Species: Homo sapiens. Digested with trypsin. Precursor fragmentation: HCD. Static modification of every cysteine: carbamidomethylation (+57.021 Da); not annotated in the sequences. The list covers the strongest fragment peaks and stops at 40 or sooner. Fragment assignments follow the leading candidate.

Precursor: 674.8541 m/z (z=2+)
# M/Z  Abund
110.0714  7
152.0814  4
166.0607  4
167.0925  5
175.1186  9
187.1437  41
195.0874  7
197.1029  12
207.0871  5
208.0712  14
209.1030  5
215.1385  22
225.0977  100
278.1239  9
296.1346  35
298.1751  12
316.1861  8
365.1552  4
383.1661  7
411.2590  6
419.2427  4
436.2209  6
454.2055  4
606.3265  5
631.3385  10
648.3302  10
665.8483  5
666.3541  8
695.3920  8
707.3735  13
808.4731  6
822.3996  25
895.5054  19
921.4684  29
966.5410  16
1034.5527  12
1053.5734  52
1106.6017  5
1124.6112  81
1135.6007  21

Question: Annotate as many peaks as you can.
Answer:
y1	175.1186
y3	419.2427
y5	695.3920
y6	808.4731
y7	895.5054
y8	966.5410
y9	1053.5734
y10	1124.6112
y11²⁺	631.3385
b2	225.0977
b3	296.1346
b4	383.1661
b5	454.2055
y10-H2O	1106.6017
b2-H2O	207.0871
b3-H2O	278.1239
b4-H2O	365.1552
a2	197.1029
prec-H2O²⁺	665.8483
internal HA	209.1030
immonium H	110.0714
prec-H2O²⁺+i	666.3541

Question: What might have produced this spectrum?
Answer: SHASASLYLLMR [0.99]

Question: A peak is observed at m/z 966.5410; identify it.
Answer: m/z 966.5410 is identified as y8, representing the last 8 residues (ASLYLLMR), charge 1+.

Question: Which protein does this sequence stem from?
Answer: Dedicator of cytokinesis protein 7 (DOCK7, Q96N67), residues 1570 to 1581.

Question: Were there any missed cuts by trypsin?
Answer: Count: 0.